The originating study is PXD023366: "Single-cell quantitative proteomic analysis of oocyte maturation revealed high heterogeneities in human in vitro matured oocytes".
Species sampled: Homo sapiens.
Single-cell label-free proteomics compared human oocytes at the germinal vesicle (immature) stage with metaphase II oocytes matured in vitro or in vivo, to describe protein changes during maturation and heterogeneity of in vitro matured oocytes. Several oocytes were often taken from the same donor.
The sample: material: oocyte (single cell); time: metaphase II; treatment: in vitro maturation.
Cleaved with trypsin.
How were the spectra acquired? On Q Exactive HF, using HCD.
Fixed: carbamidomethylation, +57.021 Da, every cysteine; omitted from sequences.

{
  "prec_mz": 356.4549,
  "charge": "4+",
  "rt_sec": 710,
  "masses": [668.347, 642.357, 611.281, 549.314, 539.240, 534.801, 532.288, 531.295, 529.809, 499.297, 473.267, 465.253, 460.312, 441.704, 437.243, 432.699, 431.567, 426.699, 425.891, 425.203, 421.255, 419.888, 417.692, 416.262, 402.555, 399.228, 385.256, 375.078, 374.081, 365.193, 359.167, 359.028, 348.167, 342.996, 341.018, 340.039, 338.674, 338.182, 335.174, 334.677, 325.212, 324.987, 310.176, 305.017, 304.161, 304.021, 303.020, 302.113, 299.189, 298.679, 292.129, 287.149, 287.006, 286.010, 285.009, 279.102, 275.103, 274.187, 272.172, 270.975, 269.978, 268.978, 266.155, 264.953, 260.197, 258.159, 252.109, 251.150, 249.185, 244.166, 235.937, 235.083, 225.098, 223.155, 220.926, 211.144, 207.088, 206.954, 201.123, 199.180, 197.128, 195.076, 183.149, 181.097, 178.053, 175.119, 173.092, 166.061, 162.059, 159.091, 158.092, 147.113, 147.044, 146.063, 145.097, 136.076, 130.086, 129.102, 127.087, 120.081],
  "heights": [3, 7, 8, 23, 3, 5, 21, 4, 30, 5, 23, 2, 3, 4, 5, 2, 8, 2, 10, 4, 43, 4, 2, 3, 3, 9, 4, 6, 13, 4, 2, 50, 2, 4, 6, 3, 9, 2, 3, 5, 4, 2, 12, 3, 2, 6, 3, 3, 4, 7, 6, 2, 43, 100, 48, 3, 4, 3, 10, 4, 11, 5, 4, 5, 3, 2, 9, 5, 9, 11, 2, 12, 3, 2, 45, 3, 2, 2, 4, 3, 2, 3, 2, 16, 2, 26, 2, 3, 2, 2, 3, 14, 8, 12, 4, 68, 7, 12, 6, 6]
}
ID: LNHIFRPQIER
Conf.: 90%
Elemental formula: C64H103N21O16; Precursor mass error: +0.9 ppm; Intensity explained: 12%; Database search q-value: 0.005; Measured neutral mass: 1421.790 Da; Residues whose order the peaks leave open: F5-R6, P7-I9
Peaks accounted for: y1 +R (175.119), y2 +E (304.161), y5 +PQI (642.357), y7++ +FR (473.267), y8++ +I (529.809), y9+++ +H (399.228), y10+++ +N (437.243), b3 +LNH (365.193), y1-NH3 (158.092), b3-NH3 (348.167), immonium F (120.081)